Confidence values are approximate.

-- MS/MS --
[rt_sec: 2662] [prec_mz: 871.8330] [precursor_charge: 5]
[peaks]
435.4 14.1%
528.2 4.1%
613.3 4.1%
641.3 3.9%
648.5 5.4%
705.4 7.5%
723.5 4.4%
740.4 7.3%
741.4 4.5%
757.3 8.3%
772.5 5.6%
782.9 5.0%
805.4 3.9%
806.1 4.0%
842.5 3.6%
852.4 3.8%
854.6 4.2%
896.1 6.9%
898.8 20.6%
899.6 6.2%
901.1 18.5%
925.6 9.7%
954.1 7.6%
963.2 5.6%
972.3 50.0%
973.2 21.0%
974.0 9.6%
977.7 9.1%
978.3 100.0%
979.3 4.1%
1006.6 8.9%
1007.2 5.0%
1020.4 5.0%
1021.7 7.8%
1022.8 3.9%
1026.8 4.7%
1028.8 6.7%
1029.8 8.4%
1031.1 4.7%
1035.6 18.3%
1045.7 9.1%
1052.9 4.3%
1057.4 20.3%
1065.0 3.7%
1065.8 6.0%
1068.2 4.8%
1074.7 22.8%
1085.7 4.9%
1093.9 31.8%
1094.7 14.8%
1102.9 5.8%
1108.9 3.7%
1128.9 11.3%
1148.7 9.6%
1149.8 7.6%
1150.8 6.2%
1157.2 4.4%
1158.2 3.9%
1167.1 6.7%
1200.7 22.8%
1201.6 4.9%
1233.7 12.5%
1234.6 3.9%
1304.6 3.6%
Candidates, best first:
- MSDNPLVTNYSGNEKYNEIGSVFGDFNKDSYPGLVEKVK (0.90)
Modified residues: none
Theoretical neutral mass: 4354.0740 Da
Intensity explained: 23%
Backbone bonds with an ion: 7 of 38
Protein match: Putative prolipoprotein p65 (MHJ_0656, Q4A932)
Protein positions: 122-160
Organism: Mesomycoplasma hyopneumoniae
Neutral mass: 4354.129 Da
Residues the ladder does not order: M1-L6, T8-N9, Y10-I19, S21-Y31, G33-K39
Peak labels:
mz,ion
772.5,y7
435.4,y8++
1065.0,y19++
1093.9,y20++
1128.9,y30+++
1233.7,y33+++
757.3,b7
528.2,b5-NH3
641.3,b6-NH3
1148.7,b21-H2O++
972.3,b9 or y17++

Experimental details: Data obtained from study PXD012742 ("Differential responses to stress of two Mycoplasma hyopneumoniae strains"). Species in the dataset: Mesomycoplasma hyopneumoniae J and Mesomycoplasma hyopneumoniae 7448. Experimental condition: strain: 7448; treatment: control (no stress). Cleavage enzyme: trypsin. MS2 spectra: CID, acquired on LTQ Orbitrap Elite. Low-resolution MS/MS; allow 0.5 m/z on fragment masses.